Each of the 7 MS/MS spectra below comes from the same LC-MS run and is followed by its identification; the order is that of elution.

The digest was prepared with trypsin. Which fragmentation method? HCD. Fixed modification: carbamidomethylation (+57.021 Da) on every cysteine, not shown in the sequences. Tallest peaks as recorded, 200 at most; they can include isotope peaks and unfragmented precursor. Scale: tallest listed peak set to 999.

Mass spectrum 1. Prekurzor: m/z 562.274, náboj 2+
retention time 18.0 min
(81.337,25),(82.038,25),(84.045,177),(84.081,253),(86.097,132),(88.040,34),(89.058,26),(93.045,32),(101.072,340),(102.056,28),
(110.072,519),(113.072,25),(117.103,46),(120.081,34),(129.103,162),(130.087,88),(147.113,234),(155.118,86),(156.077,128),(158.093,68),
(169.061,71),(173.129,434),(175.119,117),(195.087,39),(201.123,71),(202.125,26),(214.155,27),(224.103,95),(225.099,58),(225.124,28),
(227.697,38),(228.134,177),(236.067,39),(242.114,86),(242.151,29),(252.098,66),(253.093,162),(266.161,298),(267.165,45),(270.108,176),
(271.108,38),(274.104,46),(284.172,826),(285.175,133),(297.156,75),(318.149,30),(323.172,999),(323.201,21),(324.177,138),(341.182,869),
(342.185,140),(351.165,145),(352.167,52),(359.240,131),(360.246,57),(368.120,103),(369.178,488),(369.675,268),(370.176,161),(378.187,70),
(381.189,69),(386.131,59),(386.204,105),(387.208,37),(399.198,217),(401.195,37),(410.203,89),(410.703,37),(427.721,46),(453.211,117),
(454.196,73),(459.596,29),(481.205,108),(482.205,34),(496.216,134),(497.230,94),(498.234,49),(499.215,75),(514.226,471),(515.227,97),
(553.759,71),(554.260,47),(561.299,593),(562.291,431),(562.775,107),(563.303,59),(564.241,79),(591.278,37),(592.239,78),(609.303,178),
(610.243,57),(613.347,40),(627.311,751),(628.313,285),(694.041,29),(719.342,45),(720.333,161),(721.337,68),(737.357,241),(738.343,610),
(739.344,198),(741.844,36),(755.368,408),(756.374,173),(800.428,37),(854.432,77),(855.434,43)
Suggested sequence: [Gln->pyro-Glu]-QGTVQLDDHK [99%]
Explained peaks: 341.182 a4; 284.172 y2; 627.311 y5; 738.343 y6-NH3; 110.072 Imm-H; 369.178 b4; 514.226 y4; 173.129 internal-TV-CO; 755.368 y6; 101.072 Imm-Q; 266.161 y2-H2O; 628.313 y5 iso1; 84.081 Imm-K-NH3; 737.357 y6-H2O; 147.113 y1; 399.198 y3; 739.344 y6-NH3 iso1; 609.303 y5-H2O; 228.134 internal-VQ; 84.045 a1; 270.108 b3; 756.374 y6 iso1; 253.093 internal-DH; 129.103 y1-H2O; 351.165 b4-H2O; 342.185 a4 iso1; 496.216 y4-H2O; 285.175 y2 iso1; 86.097 Imm-L/I; 481.205 internal-LDDH; 386.204 internal-GTVQ; 368.120 internal-DDH; 515.227 y4 iso1; 497.230 b5; 130.087 y1-NH3; 242.114 a3; 854.432 y7; 201.123 internal-TV; 553.759 p-NH3^2; 169.061 b2; 378.187 y6^2; 381.189 y3-H2O; 252.098 b3-H2O; 225.099 internal-DH-CO; 352.167 b4-H2O iso1; 498.234 b5 iso1; 554.260 p-NH3^2 iso1; 427.721 y7^2; 267.165 y2-H2O iso1; 855.434 y7 iso1; 387.208 internal-GTVQ iso1; 88.040 Imm-D; 482.205 internal-LDDH iso1; 242.151 internal-QL; 214.155 internal-QL-CO; 202.125 internal-TV iso1

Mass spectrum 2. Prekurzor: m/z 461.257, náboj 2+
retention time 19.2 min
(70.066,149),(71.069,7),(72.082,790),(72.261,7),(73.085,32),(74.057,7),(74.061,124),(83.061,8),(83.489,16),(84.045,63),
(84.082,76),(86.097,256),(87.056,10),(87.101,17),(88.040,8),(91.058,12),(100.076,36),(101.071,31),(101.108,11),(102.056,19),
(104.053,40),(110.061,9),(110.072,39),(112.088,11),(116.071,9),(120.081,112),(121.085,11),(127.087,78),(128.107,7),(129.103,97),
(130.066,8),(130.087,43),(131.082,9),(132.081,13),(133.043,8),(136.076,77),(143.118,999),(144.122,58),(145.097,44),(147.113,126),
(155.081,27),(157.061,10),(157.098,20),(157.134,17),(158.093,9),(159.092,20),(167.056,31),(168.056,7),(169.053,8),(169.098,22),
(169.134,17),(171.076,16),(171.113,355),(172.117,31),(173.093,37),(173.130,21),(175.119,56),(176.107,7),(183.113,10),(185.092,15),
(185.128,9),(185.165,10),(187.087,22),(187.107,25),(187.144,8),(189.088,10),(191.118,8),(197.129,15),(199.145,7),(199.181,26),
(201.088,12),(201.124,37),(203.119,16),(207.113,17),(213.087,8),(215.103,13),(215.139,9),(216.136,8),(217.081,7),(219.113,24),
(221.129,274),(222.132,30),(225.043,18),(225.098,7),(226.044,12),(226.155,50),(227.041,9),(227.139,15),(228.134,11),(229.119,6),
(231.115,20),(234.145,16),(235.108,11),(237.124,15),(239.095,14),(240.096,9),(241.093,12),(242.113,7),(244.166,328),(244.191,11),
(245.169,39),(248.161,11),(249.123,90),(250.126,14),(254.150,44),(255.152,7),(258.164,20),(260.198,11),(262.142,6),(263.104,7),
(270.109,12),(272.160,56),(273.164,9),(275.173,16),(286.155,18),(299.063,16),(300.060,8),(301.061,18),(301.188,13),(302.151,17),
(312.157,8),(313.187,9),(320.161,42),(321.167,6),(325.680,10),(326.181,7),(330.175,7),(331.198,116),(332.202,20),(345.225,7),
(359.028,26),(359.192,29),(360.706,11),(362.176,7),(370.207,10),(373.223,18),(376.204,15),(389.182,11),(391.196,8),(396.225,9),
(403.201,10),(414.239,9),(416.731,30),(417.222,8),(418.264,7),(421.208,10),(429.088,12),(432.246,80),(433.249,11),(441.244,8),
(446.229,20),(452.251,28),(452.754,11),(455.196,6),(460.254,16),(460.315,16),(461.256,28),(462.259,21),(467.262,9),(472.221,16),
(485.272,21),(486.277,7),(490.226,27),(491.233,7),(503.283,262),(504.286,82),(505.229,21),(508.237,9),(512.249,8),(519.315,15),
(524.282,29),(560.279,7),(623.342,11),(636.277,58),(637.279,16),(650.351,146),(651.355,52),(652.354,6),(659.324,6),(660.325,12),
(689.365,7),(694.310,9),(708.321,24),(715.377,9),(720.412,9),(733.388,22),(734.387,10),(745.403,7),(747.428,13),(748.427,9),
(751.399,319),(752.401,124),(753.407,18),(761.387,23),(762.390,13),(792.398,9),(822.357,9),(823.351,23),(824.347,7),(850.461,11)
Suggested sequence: AVTFATSPK [99%]
Explained peaks: 143.118 a2; 72.082 Imm-V; 171.113 b2; 244.166 y2; 751.399 y7; 221.129 internal-TF-CO; 503.283 y5; 70.066 Imm-P; 650.351 y6; 147.113 y1; 74.061 Imm-T; 752.401 y7 iso1; 331.198 y3; 120.081 Imm-F; 129.103 y1-H2O; 249.123 internal-TF; 504.286 y5 iso1; 432.246 y4; 84.082 Imm-K-NH3; 144.122 a2 iso1; 272.160 b3; 651.355 y6 iso1; 226.155 y2-H2O; 254.150 b3-H2O; 145.097 internal-AT-CO; 130.087 y1-NH3; 320.161 internal-TFA; 245.169 y2 iso1; 201.124 internal-VT; 173.093 internal-AT; 73.085 Imm-V iso1; 172.117 b2 iso1; 222.132 internal-TF-CO iso1; 416.731 y8-H2O^2; 461.256 p^2; 452.251 p-H2O^2; 155.081 internal-AT-H2O; 219.113 internal-FA; 733.388 y7-H2O; 485.272 y5-H2O; 173.130 internal-VT-CO; 231.115 internal-TF-H2O; 332.202 y3 iso1; 157.098 internal-SP-CO; 753.407 y7 iso2; 302.151 internal-TFA-H2O; 171.076 internal-TS-H2O; 185.092 internal-SP; 227.139 y2-NH3; 376.204 y7^2; 250.126 internal-TF iso1; 452.754 p-H2O^2 iso1; 101.108 Imm-K; 850.461 y8; 121.085 Imm-F iso1; 433.249 y4 iso1; 325.680 y6^2; 189.088 internal-TS; 734.387 y7-H2O iso1; 421.208 internal-TFAT; 183.113 internal-VT-H2O; 313.187 y3-H2O; 414.239 y4-H2O; 273.164 b3 iso1; 191.118 internal-FA-CO; 417.222 y8-NH3^2; 255.152 b3-H2O iso1; 326.181 y6^2 iso1; 486.277 y5-H2O iso1; 71.069 Imm-P iso1; 652.354 y6 iso2; 321.167 internal-TFA iso1

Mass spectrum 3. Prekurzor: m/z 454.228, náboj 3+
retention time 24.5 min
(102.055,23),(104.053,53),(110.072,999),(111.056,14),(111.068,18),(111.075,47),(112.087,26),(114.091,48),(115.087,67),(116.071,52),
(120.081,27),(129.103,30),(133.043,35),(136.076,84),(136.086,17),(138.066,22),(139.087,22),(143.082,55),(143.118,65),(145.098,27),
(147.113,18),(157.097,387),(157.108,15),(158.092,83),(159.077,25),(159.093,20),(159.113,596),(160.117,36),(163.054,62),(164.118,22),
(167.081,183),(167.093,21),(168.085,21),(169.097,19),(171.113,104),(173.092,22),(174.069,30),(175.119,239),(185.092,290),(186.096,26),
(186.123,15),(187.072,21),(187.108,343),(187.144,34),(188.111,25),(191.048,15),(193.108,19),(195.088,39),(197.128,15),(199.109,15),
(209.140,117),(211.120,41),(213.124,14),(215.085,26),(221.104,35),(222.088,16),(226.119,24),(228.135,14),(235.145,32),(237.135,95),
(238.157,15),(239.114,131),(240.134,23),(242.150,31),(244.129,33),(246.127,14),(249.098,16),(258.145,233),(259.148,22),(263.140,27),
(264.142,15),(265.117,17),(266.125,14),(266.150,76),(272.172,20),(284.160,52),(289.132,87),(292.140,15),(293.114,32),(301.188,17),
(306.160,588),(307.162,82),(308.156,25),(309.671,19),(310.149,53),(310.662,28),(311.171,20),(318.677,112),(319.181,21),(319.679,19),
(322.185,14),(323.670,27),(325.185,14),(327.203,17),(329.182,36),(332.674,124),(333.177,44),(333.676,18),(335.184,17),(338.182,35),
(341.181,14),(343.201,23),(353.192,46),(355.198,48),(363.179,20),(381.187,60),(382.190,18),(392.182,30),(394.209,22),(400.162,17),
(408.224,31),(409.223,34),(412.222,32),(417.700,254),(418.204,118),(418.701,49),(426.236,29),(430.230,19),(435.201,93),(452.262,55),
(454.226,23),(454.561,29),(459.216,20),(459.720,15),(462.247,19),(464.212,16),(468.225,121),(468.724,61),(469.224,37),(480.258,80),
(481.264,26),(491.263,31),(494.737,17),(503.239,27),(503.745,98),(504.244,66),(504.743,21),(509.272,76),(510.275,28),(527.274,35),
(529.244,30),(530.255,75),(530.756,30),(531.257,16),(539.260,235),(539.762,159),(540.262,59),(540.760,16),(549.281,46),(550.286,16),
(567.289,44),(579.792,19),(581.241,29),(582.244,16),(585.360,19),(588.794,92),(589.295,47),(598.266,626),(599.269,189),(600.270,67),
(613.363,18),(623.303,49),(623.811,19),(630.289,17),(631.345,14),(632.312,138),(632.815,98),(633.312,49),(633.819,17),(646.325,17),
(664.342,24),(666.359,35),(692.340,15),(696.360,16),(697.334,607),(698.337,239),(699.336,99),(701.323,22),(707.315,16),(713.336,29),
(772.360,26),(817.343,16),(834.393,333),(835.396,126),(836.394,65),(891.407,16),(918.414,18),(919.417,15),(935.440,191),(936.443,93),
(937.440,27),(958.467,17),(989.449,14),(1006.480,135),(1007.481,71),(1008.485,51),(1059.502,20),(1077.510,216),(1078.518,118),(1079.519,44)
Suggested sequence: PSVAATHVYEMR [90%]
Explained peaks: 110.072 Imm-H; 598.266 y4; 697.334 y5; 159.113 internal-SV-CO; 306.160 y2; 157.097 a2; 187.108 internal-SV; 834.393 y6; 185.092 b2; 417.700 y6^2; 698.337 y5 iso1; 175.119 y1; 539.260 y9^2; 258.145 internal-SVA; 1077.510 y9; 935.440 y7; 599.269 y4 iso1; 167.081 b2-H2O; 539.762 y9^2 iso1; 632.312 y11^2; 1006.480 y8; 239.114 internal-TH; 835.396 y6 iso1; 332.674 b7^2; 468.225 y7^2; 1078.518 y9 iso1; 418.204 y6^2 iso1; 209.140 internal-HV-CO; 171.113 internal-VA; 699.336 y5 iso2; 503.745 y8^2; 632.815 y11^2 iso1; 237.135 internal-HV; 936.443 y7 iso1; 435.201 y3; 588.794 y10^2; 289.132 y2-NH3; 136.076 Imm-Y; 158.092 y1-NH3; 307.162 y2 iso1; 509.272 b6-H2O; 266.150 b3-H2O; 530.255 y9-H2O^2; 1007.481 y8 iso1; 115.087 internal-AA-CO; 600.270 y4 iso2; 504.244 y8^2 iso1; 143.118 internal-VA-CO; 836.394 y6 iso2; 468.724 y7^2 iso1; 381.187 internal-AATH; 540.262 y9^2 iso2; 143.082 internal-AA; 104.053 Imm-M; 310.149 internal-ATH; 284.160 b3; 1008.485 y8 iso2; 633.312 y11^2 iso2; 623.303 y11-H2O^2; 355.198 b4; 111.075 Imm-H iso1; 589.295 y10^2 iso1; 1079.519 y9 iso2; 333.177 b7^2 iso1; 211.120 internal-TH-CO; 469.224 y7^2 iso2; 329.182 internal-SVAA; 160.117 internal-SV-CO iso1; 338.182 internal-THV; 221.104 internal-TH-H2O; 409.223 internal-ATHV; 244.129 internal-AAT; 293.114 internal-YE; 235.145 internal-VY-CO; 242.150 internal-VAA; 408.224 b5-H2O; 529.244 internal-HVYE; 392.182 internal-VYE; 530.756 y9-H2O^2 iso1; 454.561 p^3 iso1; 426.236 b5; 581.241 y4-NH3; 510.275 b6-H2O iso1; 937.440 y7 iso2; 263.140 internal-VY; 145.098 internal-AT-CO; 323.670 b7-H2O^2; 186.096 b2 iso1; 112.087 Imm-R-NH3; 188.111 internal-SV iso1; 664.342 b7; 226.119 internal-AAT-H2O; 454.226 p^3; 102.055 Imm-E; 240.134 internal-SVA-H2O; 259.148 internal-SVA iso1; 173.092 internal-AT; 504.743 y8^2 iso2; 168.085 b2-H2O iso1; 459.216 y7-H2O^2; 1059.502 y9-H2O; 579.792 y10-H2O^2; 623.811 y11-H2O^2 iso1; 169.097 internal-SV-H2O; 382.190 internal-AATH iso1; 333.676 b7^2 iso2; 918.414 y7-NH3; 494.737 y8-H2O^2; 646.325 b7-H2O; 265.117 internal-YE-CO; 327.203 a4; 633.819 y11^2 iso3; 582.244 y4-NH3 iso1; 531.257 y9-H2O^2 iso2; 540.760 y9^2 iso3; 919.417 y7-NH3 iso1; 459.720 y7-H2O^2 iso1; 157.108 y1-H2O; 292.140 internal-ATH-H2O; 989.449 y8-NH3

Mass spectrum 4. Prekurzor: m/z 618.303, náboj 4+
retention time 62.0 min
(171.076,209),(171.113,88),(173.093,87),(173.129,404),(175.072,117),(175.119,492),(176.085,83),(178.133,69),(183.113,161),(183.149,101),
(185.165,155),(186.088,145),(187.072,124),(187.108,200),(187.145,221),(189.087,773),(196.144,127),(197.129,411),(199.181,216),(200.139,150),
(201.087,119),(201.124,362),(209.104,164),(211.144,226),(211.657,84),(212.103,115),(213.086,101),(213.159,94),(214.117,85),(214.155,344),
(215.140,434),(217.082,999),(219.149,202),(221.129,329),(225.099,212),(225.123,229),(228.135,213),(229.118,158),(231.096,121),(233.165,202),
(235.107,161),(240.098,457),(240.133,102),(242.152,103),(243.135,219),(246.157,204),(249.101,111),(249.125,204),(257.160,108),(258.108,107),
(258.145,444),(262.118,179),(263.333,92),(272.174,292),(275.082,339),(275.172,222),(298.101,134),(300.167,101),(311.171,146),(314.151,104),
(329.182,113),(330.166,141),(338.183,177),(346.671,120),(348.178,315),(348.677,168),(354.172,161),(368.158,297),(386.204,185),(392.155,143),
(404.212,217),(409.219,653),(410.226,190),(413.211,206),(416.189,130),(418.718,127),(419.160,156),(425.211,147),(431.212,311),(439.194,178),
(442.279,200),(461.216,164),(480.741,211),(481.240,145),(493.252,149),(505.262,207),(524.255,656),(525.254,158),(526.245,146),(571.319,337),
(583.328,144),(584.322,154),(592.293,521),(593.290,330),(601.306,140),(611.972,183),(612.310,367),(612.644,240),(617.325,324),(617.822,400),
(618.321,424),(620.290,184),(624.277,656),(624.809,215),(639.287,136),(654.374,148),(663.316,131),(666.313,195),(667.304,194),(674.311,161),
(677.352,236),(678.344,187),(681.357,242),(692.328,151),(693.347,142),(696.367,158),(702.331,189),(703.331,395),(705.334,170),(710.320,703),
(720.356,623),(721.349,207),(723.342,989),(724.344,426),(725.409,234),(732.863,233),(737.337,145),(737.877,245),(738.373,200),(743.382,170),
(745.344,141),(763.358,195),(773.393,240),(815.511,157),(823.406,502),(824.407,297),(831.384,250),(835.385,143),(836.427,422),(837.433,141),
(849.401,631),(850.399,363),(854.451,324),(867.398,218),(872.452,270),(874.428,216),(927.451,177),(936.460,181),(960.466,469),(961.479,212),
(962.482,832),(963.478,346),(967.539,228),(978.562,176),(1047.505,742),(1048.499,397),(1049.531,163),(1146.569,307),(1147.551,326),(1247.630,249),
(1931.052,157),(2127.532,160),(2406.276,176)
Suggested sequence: TEHAQGVLCNLTVSHLWDAYR [99%]
Explained peaks: 723.342 b7; 1047.505 y8; 710.320 y5; 524.255 y4; 624.277 b6; 409.219 y3; 823.406 y6; 175.119 y1; 960.466 y7; 724.344 b7 iso1; 836.427 b8; 1048.499 y8 iso1; 1146.569 y9; 824.407 y6 iso1; 368.158 b3; 1247.630 y10; 737.877 y12^2; 874.428 y14^2; 480.741 y7^2; 738.373 y12^2 iso1; 410.226 y3 iso1; 439.194 b4; 338.183 y2; 705.334 b7-H2O; 525.254 y4 iso1; 692.328 y5-H2O; 311.171 internal-NLT-H2O; 481.240 y7^2 iso1; 837.433 b8 iso1; 418.718 b8^2; 231.096 b2; 329.182 internal-NLT; 213.086 b2-H2O

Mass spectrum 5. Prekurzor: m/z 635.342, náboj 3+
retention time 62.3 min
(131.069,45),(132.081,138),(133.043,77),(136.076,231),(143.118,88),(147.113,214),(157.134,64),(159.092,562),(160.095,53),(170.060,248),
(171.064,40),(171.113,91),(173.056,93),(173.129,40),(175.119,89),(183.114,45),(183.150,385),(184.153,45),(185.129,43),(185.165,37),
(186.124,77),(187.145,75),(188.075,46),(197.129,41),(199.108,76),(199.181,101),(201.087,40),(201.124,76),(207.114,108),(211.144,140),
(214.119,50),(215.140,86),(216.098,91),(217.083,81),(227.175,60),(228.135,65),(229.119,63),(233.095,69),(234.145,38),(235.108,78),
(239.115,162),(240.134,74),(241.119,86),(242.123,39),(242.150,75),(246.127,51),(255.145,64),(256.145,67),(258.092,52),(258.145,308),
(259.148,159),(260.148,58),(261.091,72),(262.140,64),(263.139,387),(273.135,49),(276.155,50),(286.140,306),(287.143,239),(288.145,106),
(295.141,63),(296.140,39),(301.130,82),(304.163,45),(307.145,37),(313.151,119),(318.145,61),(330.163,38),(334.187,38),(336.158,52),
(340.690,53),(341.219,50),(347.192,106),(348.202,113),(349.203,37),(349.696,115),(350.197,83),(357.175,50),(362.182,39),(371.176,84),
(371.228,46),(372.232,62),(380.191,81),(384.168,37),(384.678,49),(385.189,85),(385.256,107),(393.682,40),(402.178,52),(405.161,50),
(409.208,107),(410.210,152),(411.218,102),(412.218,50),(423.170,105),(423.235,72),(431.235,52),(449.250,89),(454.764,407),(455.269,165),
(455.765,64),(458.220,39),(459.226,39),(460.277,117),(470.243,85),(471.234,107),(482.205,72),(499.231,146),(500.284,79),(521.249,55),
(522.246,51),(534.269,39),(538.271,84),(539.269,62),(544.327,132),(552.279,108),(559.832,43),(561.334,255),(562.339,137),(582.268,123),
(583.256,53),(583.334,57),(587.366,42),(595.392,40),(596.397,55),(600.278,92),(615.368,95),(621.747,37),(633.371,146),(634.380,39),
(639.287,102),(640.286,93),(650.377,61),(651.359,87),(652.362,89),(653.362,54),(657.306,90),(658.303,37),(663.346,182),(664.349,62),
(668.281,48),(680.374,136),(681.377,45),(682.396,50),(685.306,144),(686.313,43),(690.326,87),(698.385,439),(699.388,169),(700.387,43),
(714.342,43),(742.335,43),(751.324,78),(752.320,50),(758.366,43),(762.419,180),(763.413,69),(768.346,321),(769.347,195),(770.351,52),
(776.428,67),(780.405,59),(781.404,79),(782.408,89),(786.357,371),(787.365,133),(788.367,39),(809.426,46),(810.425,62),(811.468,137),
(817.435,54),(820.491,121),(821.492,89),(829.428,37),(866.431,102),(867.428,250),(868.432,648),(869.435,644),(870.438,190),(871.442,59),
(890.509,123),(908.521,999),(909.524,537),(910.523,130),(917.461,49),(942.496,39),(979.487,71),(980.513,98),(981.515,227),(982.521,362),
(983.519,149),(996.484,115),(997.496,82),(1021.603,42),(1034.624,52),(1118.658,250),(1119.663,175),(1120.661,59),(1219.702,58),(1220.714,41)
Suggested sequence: WPTNWTPIPIHTLAEK [99%]
Explained peaks: 908.521 y8; 159.092 Imm-W; 909.524 y8 iso1; 698.385 y6; 454.764 y8^2; 786.357 b6; 768.346 b6-H2O; 258.145 y2-H2O; 1118.658 y10; 147.113 y1; 769.347 b6-H2O iso1; 663.346 b11-H2O^2; 1119.663 y10 iso1; 699.388 y6 iso1; 455.269 y8^2 iso1; 499.231 b4; 633.371 internal-PIHTLA; 685.306 b5; 562.339 internal-PIHTL; 811.468 y7; 680.374 y6-H2O; 787.365 b6 iso1; 910.523 y8 iso2; 890.509 y8-H2O; 313.151 internal-PTN; 460.277 y4; 349.696 y6^2; 348.202 internal-PIH; 471.234 a4; 347.192 y3; 600.278 internal-PTNWT; 449.250 internal-PIHT; 385.189 b3; 350.197 y6^2 iso1; 423.235 internal-HTLA; 482.205 b4-NH3; 256.145 a2; 295.141 internal-PTN-H2O; 1120.661 y10 iso2; 1219.702 y11; 160.095 Imm-W iso1; 340.690 y6-H2O^2; 770.351 b6-H2O iso2; 402.178 internal-TNW; 276.155 y2; 668.281 b5-NH3; 681.377 y6-H2O iso1; 686.313 b5 iso1; 700.387 y6 iso2; 758.366 a6; 559.832 y10^2; 1021.603 y9; 1220.714 y11 iso1; 788.367 b6 iso2; 634.380 internal-PIHTLA iso1; 330.163 y3-NH3; 349.203 internal-PIH iso1; 384.168 internal-TNW-H2O

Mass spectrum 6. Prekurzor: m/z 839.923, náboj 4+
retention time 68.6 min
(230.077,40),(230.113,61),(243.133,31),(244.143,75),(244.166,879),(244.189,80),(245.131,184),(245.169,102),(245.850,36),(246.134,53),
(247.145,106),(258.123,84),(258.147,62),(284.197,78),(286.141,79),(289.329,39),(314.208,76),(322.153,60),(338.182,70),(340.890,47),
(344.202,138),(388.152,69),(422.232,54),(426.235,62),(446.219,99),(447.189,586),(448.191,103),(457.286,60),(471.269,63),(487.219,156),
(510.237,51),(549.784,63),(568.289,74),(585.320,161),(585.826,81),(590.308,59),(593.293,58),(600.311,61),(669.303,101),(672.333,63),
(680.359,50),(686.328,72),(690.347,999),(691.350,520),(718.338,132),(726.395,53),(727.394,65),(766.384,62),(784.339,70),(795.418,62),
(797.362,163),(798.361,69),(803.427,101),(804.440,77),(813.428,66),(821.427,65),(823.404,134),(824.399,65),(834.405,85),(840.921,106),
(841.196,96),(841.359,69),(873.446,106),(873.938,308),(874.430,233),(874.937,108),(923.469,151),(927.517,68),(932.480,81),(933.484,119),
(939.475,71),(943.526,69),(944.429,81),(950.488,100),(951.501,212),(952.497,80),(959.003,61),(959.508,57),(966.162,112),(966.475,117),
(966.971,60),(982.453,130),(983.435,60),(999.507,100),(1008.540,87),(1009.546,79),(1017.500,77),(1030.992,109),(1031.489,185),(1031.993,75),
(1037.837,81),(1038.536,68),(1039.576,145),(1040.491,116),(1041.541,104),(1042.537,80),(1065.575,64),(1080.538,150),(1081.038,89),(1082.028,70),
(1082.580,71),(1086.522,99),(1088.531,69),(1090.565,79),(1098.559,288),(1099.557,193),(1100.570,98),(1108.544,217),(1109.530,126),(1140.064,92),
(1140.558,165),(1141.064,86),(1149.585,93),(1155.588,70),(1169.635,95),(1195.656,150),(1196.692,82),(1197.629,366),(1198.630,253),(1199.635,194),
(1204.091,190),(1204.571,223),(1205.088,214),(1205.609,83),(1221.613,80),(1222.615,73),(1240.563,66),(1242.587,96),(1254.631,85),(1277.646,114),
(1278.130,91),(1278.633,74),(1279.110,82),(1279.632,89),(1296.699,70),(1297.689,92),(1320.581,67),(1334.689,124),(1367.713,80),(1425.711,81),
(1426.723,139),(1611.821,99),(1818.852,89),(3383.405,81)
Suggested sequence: FVTQLHSLDGVVEGQPSHFEAQFIPFSDPK [99%]
Explained peaks: 690.347 y6; 244.166 y2; 447.189 internal-PFSD; 691.350 y6 iso1; 1197.629 b11; 873.938 y15^2; 1098.559 b10; 1198.630 b11 iso1; 1199.635 b11 iso2; 1099.557 b10 iso1; 1204.091 b22^2; 1031.489 y18^2 iso1; 1140.558 b21^2 iso1; 1080.538 y19^2; 1426.723 y12 iso1; 933.484 y8-NH3; 966.475 b18^2; 1030.992 y18^2; 247.145 b2; 1041.541 b9; 448.191 internal-PFSD iso1; 245.169 y2 iso1; 803.427 y7; 669.303 internal-PSHFEA; 950.488 y8; 446.219 y4; 1100.570 b10 iso2; 1169.635 a11; 1149.585 y10; 1140.064 b21^2; 1081.038 y19^2 iso1; 1141.064 b21^2 iso2; 932.480 y8-H2O; 1425.711 y12; 1042.537 b9 iso1; 286.141 internal-LDG; 1031.993 y18^2 iso2; 1296.699 b12; 338.182 internal-LHS; 813.428 b7; 672.333 y6-H2O; 549.784 b10^2; 795.418 b7-H2O; 322.153 internal-PSH; 966.971 b18^2 iso1; 590.308 b11-H2O^2; 593.293 y5; 726.395 b6

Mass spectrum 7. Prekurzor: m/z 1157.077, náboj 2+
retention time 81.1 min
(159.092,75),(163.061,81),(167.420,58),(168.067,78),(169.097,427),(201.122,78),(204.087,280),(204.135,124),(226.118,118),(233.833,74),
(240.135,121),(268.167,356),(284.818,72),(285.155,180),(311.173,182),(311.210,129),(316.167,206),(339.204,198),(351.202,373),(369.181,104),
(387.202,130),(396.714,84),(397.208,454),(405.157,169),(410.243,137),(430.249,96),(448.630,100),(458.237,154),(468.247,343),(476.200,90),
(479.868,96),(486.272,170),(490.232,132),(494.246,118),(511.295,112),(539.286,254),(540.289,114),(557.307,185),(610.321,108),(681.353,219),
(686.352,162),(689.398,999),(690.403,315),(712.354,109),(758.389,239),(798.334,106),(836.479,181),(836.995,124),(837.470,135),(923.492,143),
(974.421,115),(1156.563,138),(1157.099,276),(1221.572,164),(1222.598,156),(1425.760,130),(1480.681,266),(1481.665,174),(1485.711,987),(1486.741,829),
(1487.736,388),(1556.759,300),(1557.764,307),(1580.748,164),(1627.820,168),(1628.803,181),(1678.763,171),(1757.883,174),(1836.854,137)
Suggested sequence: AAFPAVEAAPCFASSFPQIFGK [98%]
Explained peaks: 689.398 y6; 1485.711 y13; 397.208 internal-PAVE; 351.202 y3; 268.167 internal-PAV; 468.247 internal-PAVEA; 690.403 y6 iso1; 1557.764 y14 iso1; 1556.759 y14; 539.286 internal-PAVEAA; 316.167 internal-AFP; 339.204 internal-PQI; 557.307 b6; 836.479 y7; 486.272 internal-FPQI; 405.157 internal-PCF; 1627.820 y15; 686.352 b7; 458.237 b5; 923.492 y8; 387.202 b4; 204.135 y2; 240.135 internal-AAP; 540.289 internal-PAVEAA iso1